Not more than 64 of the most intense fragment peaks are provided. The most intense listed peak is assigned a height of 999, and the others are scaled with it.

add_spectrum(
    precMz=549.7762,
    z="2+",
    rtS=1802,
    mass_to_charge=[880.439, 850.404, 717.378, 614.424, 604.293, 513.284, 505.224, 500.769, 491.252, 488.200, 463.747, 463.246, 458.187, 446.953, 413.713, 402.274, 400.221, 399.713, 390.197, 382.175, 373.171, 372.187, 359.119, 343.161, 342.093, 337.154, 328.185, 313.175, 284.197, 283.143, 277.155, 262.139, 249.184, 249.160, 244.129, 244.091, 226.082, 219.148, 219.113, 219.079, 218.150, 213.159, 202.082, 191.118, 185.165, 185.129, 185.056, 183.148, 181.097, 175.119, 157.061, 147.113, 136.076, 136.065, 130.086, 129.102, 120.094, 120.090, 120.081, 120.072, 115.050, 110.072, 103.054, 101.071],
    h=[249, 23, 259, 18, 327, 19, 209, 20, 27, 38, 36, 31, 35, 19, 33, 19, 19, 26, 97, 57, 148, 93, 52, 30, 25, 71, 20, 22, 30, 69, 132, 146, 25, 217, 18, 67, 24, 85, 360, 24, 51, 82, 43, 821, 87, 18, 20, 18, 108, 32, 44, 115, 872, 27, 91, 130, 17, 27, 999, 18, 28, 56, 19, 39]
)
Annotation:
101.071 imm(Q)
120.081 imm(F)
129.102 y1-H2O
130.086 y1-NH3
136.076 imm(Y)
147.113 y1
185.165 LV-CO internal
191.118 a2
213.159 LV internal
219.113 b2
244.091 DQ internal
244.129 y2-H2O
249.160 YL-CO internal
262.139 y2
277.155 YL internal
328.185 LVD internal
343.161 VDQ internal
359.119 DQD internal
372.187 y3-H2O
373.171 y3-NH3
382.175 b3
390.197 y3
458.187 VDQD internal
488.200 y4-NH3
491.252 YLVD internal
505.224 y4
604.293 y5
717.378 y6
880.439 y7
Match: AFYLVDQDK (high)
Elemental formula: C51H75N11O16; Mass error: -1.3 ppm; Bond coverage: 7 of 8; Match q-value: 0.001; Species: Salmo salar; Order taken from the database: A1-F2

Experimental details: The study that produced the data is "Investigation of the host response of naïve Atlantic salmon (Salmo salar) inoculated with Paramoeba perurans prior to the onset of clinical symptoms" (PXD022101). Species of origin: Salmo salar. The sample: material: blood serum. Cleaved with trypsin. The spectra come from Q Exactive, and fragmentation was by HCD.